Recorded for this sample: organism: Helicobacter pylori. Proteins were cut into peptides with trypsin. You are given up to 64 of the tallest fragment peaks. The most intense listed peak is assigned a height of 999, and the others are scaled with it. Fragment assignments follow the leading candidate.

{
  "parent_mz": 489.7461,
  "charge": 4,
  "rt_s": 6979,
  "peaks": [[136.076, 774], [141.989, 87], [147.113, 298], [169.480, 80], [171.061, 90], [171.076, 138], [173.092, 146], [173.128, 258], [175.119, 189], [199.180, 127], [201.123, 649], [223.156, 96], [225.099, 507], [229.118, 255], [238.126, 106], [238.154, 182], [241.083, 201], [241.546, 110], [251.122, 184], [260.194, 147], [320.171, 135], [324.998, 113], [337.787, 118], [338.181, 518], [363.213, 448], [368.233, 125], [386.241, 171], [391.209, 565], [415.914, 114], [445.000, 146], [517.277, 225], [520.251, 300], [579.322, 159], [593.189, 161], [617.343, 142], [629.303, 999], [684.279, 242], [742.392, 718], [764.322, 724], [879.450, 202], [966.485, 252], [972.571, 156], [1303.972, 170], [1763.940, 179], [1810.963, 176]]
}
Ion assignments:
175.119 y1 +R
338.181 y2 +Y
629.303 y4 +YQ
742.392 y5 +I
879.450 y6 +H
966.485 y7 +S
391.209 b3 +RAY
520.251 b4 +E
764.322 b6 +ED
320.171 y2-H2O
363.213 a3
173.128 LS-CO internal
201.123 LS internal
225.099 SH internal
229.118 DI internal
136.076 imm(Y)
Peptide candidates: {"RAYEEDILSHIYQYR": "99%"}
Mods: none
Formula: C88H130N24O27
Calculated mass: 1954.9537 Da
Precursor error: +0.8 ppm
Explained intensity: 63%
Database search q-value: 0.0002
Neutral mass: 1954.955 Da